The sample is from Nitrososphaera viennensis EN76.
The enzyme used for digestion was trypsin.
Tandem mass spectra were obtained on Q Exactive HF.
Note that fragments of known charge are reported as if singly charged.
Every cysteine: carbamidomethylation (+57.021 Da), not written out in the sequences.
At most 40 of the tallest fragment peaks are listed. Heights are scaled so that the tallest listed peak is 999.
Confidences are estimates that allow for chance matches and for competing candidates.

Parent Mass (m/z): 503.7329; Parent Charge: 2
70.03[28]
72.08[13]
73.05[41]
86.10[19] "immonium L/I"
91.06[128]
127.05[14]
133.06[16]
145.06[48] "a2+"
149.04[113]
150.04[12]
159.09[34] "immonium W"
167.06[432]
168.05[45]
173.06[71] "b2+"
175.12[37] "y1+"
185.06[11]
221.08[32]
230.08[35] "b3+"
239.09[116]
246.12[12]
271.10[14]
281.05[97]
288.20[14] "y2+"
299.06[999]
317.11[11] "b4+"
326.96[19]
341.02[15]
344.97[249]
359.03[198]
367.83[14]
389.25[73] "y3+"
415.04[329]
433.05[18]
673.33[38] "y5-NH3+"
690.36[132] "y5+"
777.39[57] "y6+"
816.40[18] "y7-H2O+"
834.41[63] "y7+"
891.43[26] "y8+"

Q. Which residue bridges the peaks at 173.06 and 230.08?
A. A residue mass of 57.02, that of glycine (G), matches the observed gap of 57.02.

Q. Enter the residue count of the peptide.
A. Residue count: 9.

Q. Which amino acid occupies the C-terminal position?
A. The residue is arginine (R).

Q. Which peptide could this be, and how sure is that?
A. DGGSWDTLR, 0.99

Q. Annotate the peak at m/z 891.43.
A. Ion: y8+. m/z: 891.43. Corresponds to the last 8 residues (GGSWDTLR), charge 1+.